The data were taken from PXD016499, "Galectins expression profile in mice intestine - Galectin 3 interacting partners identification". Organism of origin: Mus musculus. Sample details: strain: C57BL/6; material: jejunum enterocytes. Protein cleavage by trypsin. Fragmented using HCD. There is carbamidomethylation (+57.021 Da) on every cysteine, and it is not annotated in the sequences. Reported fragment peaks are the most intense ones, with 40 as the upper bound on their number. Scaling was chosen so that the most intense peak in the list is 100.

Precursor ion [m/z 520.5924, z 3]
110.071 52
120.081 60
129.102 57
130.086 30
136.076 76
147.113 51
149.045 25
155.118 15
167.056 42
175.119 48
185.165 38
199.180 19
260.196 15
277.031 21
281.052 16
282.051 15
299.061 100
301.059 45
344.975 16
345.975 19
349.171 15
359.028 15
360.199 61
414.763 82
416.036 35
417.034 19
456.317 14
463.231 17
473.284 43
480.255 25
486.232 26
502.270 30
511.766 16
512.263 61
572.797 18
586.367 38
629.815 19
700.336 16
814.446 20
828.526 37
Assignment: (+26)-KGPNGYGFNLHSDK (35%) or another sequence or form (65%)
Marked peaks: 110.07 immonium H; 120.08 immonium F; 129.10 y1-18; 130.09 y1-17; 136.08 immonium Y; 147.11 y1; 155.12 b1; 349.17 y3; 463.23 b5-17; 480.26 b5; 486.23 y4; 512.26 internal FNLH; 700.34 b7